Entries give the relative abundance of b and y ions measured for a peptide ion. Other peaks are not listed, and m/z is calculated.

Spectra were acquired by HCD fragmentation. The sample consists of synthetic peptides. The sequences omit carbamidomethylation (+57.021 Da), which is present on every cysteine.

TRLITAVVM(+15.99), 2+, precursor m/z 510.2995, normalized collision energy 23
166.053 / 86% [y1]
265.122 / 76% [y2]
328.708 / 2% [b6^2]
364.190 / 7% [y3]
371.240 / 2% [b3]
378.242 / 11% [b7^2]
427.777 / 6% [b8^2]
435.227 / 4% [y4]
484.324 / 8% [b4]
536.275 / 6% [y5]
585.372 / 5% [b5]
656.409 / 17% [b6]
755.477 / 100% [b7]
854.546 / 98% [b8]

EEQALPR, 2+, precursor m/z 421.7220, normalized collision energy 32
175.119 / 24% [y1]
259.092 / 4% [b2]
272.172 / 100% [y2]
385.256 / 30% [y3]
456.293 / 64% [y4]
584.352 / 40% [y5]
713.394 / 3% [y6]

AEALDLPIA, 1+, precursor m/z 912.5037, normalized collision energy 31
201.087 / 31% [b2]
203.139 / 8% [y2]
272.124 / 56% [b3]
300.192 / 100% [y3]
385.208 / 17% [b4]
413.276 / 13% [y4]
500.235 / 74% [b5]
613.319 / 18% [b6]
710.372 / 7% [b7]

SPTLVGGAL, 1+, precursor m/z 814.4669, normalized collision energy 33
132.102 / 2% [y1]
185.092 / 11% [b2]
203.139 / 3% [y2]
260.160 / 3% [y3]
286.140 / 51% [b3]
317.182 / 6% [y4]
399.224 / 100% [b4]
416.250 / 15% [y5]
498.292 / 53% [b5]
529.334 / 6% [y6]
555.314 / 10% [b6]
612.335 / 11% [b7]
683.372 / 18% [b8]
727.435 / 3% [y8]

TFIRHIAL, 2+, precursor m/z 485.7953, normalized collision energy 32
132.102 / 15% [y1]
203.139 / 14% [y2]
249.123 / 9% [b2]
316.223 / 2% [y3]
328.187 / 24% [b5^2]
384.729 / 14% [b6^2]
420.248 / 12% [b7^2]
518.309 / 19% [b4]
609.383 / 14% [y5]
655.367 / 100% [b5]
722.467 / 31% [y6]
768.452 / 11% [b6]
839.489 / 4% [b7]
869.536 / 6% [y7]

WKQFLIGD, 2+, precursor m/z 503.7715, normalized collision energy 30
134.045 / 41% [y1]
191.066 / 100% [y2]
304.150 / 21% [y3]
315.182 / 9% [b2]
352.200 / 6% [b5^2]
417.234 / 2% [y4]
443.240 / 7% [b3]
590.309 / 10% [b4]
703.393 / 46% [b5]
816.477 / 20% [b6]
820.456 / 14% [y7]
873.498 / 2% [b7]

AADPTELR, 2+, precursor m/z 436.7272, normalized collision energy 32
143.081 / 32% [b2]
175.119 / 8% [y1]
258.108 / 10% [b3]
288.203 / 18% [y2]
308.177 / 38% [y5^2]
365.690 / 2% [y6^2]
417.246 / 9% [y3]
518.293 / 25% [y4]
615.346 / 100% [y5]
730.373 / 19% [y6]
801.410 / 3% [y7]

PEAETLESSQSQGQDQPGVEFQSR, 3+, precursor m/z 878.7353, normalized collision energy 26
175.119 / 3% [y1]
227.103 / 3% [b2]
262.151 / 4% [y2]
298.140 / 4% [b3]
427.182 / 12% [b4]
460.235 / 49% [y8^2]
528.230 / 5% [b5]
537.278 / 12% [y4]
641.314 / 10% [b6]
666.321 / 29% [y5]
674.318 / 4% [y12^2]
738.347 / 5% [y13^2]
770.357 / 18% [b7]
822.410 / 10% [y7]
857.389 / 4% [b8]
919.463 / 100% [y8]
1047.522 / 11% [y9]
1072.479 / 4% [b10]
1162.549 / 14% [y10]
1287.570 / 4% [b12]
1347.629 / 11% [y12]

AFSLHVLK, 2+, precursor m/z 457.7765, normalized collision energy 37
147.113 / 59% [y1]
219.113 / 48% [b2]
248.666 / 11% [y4^2]
260.197 / 34% [y2]
305.208 / 7% [y5^2]
306.145 / 15% [b3]
348.724 / 10% [y6^2]
359.265 / 41% [y3]
422.258 / 7% [y7^2]
496.324 / 61% [y4]
609.408 / 28% [y5]
655.356 / 7% [b6]
696.440 / 100% [y6]
843.509 / 10% [y7]

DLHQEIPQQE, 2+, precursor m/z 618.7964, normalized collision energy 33
148.060 / 12% [y1]
276.119 / 21% [y2]
366.177 / 29% [b3]
404.178 / 3% [y3]
417.211 / 4% [b7^2]
494.236 / 23% [b4]
501.230 / 33% [y4]
545.270 / 2% [b9^2]
623.278 / 100% [b5]
736.362 / 68% [b6]
833.415 / 2% [b7]
961.474 / 6% [b8]

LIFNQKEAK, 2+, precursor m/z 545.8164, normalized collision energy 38
147.113 / 19% [y1]
218.150 / 28% [y2]
227.175 / 38% [b2]
347.193 / 13% [y3]
359.198 / 7% [y6^2]
374.244 / 2% [b3]
432.732 / 25% [y7^2]
475.287 / 24% [y4]
488.287 / 2% [b4]
489.274 / 10% [y8^2]
603.346 / 16% [y5]
717.389 / 42% [y6]
864.457 / 100% [y7]
873.483 / 3% [b7]

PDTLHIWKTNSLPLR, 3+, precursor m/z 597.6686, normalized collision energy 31
175.119 / 39% [y1]
193.132 / 4% [y3^2]
213.087 / 52% [b2]
282.642 / 7% [b5^2]
288.203 / 4% [y2]
314.135 / 54% [b3]
339.184 / 4% [b6^2]
385.256 / 100% [y3]
400.735 / 4% [y7^2]
427.219 / 11% [b4]
432.224 / 7% [b7^2]
464.782 / 35% [y8^2]
496.272 / 22% [b8^2]
498.340 / 28% [y4]
546.795 / 22% [b9^2]
557.822 / 35% [y9^2]
564.278 / 72% [b5]
585.372 / 48% [y5]
603.817 / 9% [b10^2]
614.364 / 30% [y10^2]
647.333 / 7% [b11^2]
677.362 / 48% [b6]
682.893 / 80% [y11^2]
699.415 / 63% [y6]
703.875 / 7% [b12^2]
739.436 / 17% [y12^2]
789.959 / 37% [y13^2]
800.462 / 96% [y7]
847.473 / 59% [y14^2]
863.441 / 20% [b7]
928.557 / 28% [y8]
991.536 / 4% [b8]
1114.637 / 41% [y9]
1227.721 / 11% [y10]